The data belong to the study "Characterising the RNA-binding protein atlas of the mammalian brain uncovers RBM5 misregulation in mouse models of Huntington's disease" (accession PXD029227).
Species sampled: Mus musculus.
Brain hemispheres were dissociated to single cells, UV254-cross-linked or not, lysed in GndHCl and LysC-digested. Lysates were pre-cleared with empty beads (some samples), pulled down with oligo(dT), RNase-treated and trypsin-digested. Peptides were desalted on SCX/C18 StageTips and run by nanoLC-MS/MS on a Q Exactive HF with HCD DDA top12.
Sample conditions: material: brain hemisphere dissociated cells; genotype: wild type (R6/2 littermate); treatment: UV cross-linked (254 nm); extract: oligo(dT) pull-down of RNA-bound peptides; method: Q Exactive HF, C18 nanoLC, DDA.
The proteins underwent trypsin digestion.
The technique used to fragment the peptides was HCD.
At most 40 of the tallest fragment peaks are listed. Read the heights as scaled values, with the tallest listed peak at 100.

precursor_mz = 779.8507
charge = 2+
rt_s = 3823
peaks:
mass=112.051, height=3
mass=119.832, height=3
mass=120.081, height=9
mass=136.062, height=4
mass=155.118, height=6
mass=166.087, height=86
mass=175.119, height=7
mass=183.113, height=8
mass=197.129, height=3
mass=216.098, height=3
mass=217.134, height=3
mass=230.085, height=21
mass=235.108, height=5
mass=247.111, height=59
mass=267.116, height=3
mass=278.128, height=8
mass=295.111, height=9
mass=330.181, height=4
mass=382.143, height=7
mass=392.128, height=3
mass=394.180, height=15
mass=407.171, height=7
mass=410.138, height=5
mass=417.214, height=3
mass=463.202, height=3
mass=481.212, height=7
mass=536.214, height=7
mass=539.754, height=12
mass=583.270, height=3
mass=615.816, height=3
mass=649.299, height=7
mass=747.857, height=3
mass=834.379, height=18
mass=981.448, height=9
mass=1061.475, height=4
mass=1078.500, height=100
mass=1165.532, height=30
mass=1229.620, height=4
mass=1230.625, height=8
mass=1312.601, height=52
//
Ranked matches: {"VM[+15.9949]FSPFGQIEECR": 0.90}
PTMs: oxidation on M2
Formula: C68H103N17O21S2
Explained intensity: 72%
Bond coverage: 10 of 12
Species: Mus musculus
Identified fragments: y1 +R 175.119, y2 +C 278.128, y3 +E 407.171, y4 +E 536.214, y5 +I 649.299, y7 +GQ 834.379, y8 +F 981.448, y9 +P 1078.500, y9++ 539.754, y10 +S 1165.532, y10++ 583.270, y11 +F 1312.601, b2 +VM[+15.9949] 247.111, b3 +F 394.180, b4 +S 481.212, y9-NH3 1061.475, b2-CH4SO 183.113, b3-CH4SO 330.181, b4-CH4SO 417.214, b4-H2O 463.202, precursor-CH4SO++ 747.857, int. FS 235.108, int. M[+15.9949]F-CO 267.116, int. M[+15.9949]F 295.111, int. M[+15.9949]FS 382.143, F immonium 120.081